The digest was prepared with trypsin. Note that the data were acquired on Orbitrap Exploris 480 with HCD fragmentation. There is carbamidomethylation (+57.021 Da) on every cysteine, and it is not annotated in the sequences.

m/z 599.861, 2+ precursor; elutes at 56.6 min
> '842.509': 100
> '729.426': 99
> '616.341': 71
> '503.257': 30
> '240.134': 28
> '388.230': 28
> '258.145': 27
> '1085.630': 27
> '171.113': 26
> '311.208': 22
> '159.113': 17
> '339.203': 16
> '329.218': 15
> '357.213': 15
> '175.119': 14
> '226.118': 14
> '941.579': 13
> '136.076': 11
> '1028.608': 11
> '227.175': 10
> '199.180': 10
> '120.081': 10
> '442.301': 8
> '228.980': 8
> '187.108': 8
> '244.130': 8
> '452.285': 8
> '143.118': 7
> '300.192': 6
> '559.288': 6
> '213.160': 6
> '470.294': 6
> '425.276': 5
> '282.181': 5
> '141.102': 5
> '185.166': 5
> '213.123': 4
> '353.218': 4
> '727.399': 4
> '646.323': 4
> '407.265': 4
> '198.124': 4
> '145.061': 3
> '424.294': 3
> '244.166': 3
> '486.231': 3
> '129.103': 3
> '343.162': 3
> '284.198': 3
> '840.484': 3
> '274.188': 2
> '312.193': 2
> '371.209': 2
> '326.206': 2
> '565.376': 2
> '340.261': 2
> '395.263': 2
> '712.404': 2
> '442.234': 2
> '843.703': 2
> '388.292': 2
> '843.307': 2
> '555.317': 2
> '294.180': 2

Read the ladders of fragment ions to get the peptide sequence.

Precursor m/z 599.861 at 2+ works out to 1197.707 Da neutral mass.

From the C-terminus, the y series, with water plus one proton (19.018) as its origin:
y1 175.119: +156.101 = R
y2 274.188: +99.069 = V
y3 388.230: +114.042 = N
y4 503.257: +115.027 = D
y5 616.341: +113.084 = L/I
y6 729.426: +113.085 = L/I
y7 842.509: +113.083 = L/I
y8 941.579: +99.070 = V
y9 1028.608: +87.029 = S
y10 1085.630: +57.022 = G
MH+ - last y ion: 113.08 = L/I

Series: b; read from: N-terminus; start: a proton (1.007):
b2 171.113: +170.106 = possibly A + V, or G + L/I
b3 258.145: +87.032 = S
b4 357.213: +99.068 = V
b5 470.294: +113.081 = L/I

Peptide matched to the spectrum: LGSVLLLDNVR, computed mass 1197.708 Da. The ladders do not distinguish L from I.

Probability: 0.99
Marked peaks:
m/z 143.118: a_2
m/z 145.061: int. GS
m/z 159.113: int. SV-CO
m/z 171.113: b_2
m/z 175.119: y_1
m/z 185.166: int. VL-CO
m/z 187.108: int. SV
m/z 199.180: int. LL-CO
m/z 213.160: int. VL
m/z 226.118: int. GSV-H2O
m/z 227.175: int. LL
m/z 240.134: b_3-H2O
m/z 244.130: int. GSV
m/z 258.145: b_3
m/z 274.188: y_2
m/z 282.181: int. SVL-H2O
m/z 300.192: int. SVL
m/z 329.218: a_4
m/z 339.203: b_4-H2O
m/z 340.261: int. LLL
m/z 343.162: int. LDN
m/z 357.213: b_4
m/z 388.230: y_3
m/z 442.301: a_5
m/z 452.285: b_5-H2O
m/z 470.294: b_5
m/z 486.231: y_4-NH3
m/z 503.257: y_4
m/z 565.376: b_6-H2O
m/z 616.341: y_5
m/z 712.404: y_6-NH3
m/z 729.426: y_6
m/z 842.509: y_7
m/z 941.579: y_8
m/z 1028.608: y_9
m/z 1085.630: y_10